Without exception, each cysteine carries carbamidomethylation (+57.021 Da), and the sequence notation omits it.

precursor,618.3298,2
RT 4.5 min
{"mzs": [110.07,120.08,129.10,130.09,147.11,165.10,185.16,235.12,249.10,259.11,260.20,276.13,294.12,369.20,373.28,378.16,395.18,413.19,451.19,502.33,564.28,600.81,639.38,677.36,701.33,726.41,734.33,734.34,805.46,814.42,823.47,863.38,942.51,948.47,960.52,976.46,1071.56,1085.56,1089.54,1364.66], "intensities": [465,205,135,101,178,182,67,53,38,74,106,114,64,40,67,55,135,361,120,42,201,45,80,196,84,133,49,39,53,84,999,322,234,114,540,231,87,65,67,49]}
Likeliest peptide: FQHPSHELLK
Confidence: secure
Mods: none | Molecular formula: C57H86N16O15 | Mass error: -0.7 ppm | Cleavages seen: 8 of 9 | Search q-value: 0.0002 | Neutral mass: 1234.645 Da
Fragment matches: [(110.07, "immonium H"), (120.08, "immonium F"), (129.10, "y1-H2O+"), (130.09, "y1-NH3+"), (147.11, "y1+"), (235.12, "int(HP)"), (259.11, "b2-NH3+"), (260.20, "y2+"), (276.13, "b2+"), (373.28, "y3+"), (395.18, "b3-H2O+"), (413.19, "b3+"), (451.19, "int(PSHE)"), (502.33, "y4+"), (564.28, "int(PSHEL)"), (639.38, "y5+"), (677.36, "int(PSHELL)"), (726.41, "y6+"), (734.33, "b6+"), (805.46, "y7-H2O+"), (823.47, "y7+"), (863.38, "b7+"), (942.51, "y8-H2O+"), (948.47, "a8+"), (960.52, "y8+"), (976.46, "b8+"), (1071.56, "y9-NH3+"), (1089.54, "b9+")]

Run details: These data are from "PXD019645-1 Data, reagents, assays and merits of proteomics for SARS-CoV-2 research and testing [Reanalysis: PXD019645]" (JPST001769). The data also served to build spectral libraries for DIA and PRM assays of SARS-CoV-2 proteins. Peptides were produced with trypsin as the protease. Measurements were performed with Orbitrap Fusion Lumos as the instrument.